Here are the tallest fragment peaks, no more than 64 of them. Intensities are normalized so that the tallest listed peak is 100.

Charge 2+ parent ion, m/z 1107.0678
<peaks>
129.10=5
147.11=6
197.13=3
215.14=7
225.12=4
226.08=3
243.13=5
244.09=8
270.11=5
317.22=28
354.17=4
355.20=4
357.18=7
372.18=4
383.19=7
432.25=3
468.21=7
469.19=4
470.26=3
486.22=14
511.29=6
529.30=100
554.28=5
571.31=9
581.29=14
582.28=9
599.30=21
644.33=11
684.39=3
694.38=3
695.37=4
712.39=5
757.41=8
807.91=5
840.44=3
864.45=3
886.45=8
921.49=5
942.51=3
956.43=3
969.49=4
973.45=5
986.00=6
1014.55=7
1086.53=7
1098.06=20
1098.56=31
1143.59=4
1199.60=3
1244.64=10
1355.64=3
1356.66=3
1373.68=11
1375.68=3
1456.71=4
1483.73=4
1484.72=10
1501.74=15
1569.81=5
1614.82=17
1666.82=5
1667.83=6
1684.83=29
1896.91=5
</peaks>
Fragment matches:
129.10 y1-H2O
147.11 y1
215.14 a2
225.12 b2-H2O
226.08 EN-H2O internal
243.13 b2
244.09 EN internal
270.11 PDG internal
317.22 y3
354.17 b3-H2O
357.18 LEN internal
372.18 b3
383.19 PDGL internal
432.25 y4
468.21 b4-H2O
469.19 b4-NH3
470.26 LENI internal
486.22 b4
511.29 y5-H2O
529.30 y5
571.31 a5
581.29 b5-H2O
599.30 b5
644.33 y6
684.39 a6
694.38 b6-H2O
695.37 b6-NH3
712.39 b6
757.41 y7
807.91 y14++
840.44 b7
864.45 y15++
886.45 y8
921.49 y16++
969.49 b8
986.00 y17++
1014.55 y9
1098.06 parent-H2O++
1098.56 parent-NH3++
1143.59 y10
1244.64 y11
1356.66 y12-NH3
1373.68 y12
1456.71 b12
1483.73 y13-H2O
1484.72 y13-NH3
1501.74 y13
1569.81 b13
1614.82 y14
1666.82 b14-H2O
1667.83 b14-H2O isotope
1684.83 b14
1896.91 b16
Match: ELENIIQETEKELDPDGLK (high)
Modified residues: none
Formula: C95H157N23O37
Calculated monoisotopic mass: 2212.1111 Da
Bond coverage: 16 of 18
Source protein: Protein OS-9 (OS9, Q13438)
Location: 463-481
Observed mass: 2212.121 Da

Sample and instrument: Source organism: Homo sapiens. The digestion used trypsin. The fragments were produced by HCD.